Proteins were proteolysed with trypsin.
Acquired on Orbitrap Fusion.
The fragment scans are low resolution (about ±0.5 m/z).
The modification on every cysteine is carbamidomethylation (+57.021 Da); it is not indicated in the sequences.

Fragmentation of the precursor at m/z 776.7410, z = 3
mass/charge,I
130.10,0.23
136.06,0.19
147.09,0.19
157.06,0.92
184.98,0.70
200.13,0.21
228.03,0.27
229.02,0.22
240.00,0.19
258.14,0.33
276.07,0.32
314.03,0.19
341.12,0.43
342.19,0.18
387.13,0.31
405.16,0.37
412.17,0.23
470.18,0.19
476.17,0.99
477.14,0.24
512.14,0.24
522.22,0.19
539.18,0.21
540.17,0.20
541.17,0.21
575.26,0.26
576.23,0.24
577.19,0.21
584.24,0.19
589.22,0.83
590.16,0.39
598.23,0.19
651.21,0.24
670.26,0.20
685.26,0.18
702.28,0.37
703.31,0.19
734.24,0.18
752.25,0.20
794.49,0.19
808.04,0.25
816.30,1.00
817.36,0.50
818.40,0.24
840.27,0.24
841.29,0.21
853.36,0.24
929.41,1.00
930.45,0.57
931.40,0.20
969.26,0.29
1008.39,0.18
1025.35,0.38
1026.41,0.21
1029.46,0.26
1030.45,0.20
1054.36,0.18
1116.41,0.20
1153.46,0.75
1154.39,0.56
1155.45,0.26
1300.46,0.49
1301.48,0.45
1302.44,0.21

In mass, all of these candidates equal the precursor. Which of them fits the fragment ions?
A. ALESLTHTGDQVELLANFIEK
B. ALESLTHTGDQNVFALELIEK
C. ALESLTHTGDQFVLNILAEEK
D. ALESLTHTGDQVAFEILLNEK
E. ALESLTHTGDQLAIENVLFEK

C

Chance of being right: 99%
Ion assignments: 147.09 y1+, 157.06 a2+, 184.98 b2+, 276.07 y2+, 314.03 b3+, 405.16 y3+, 476.17 y4+, 477.14 y4+ isotope, 589.22 y5+, 590.16 y5+ isotope, 651.21 b12++, 685.26 y6-NH3+, 702.28 y6+, 703.31 y6+ isotope, 734.24 b7-H2O+, 752.25 b7+, 816.30 y7+, 817.36 y7+ isotope, 853.36 b8+, 929.41 y8+, 930.45 y8+ isotope, 1008.39 y18++, 1025.35 b10+, 1026.41 b10+ isotope, 1153.46 b11+, 1154.39 b11+ isotope, 1300.46 b12+, 1301.48 b12+ isotope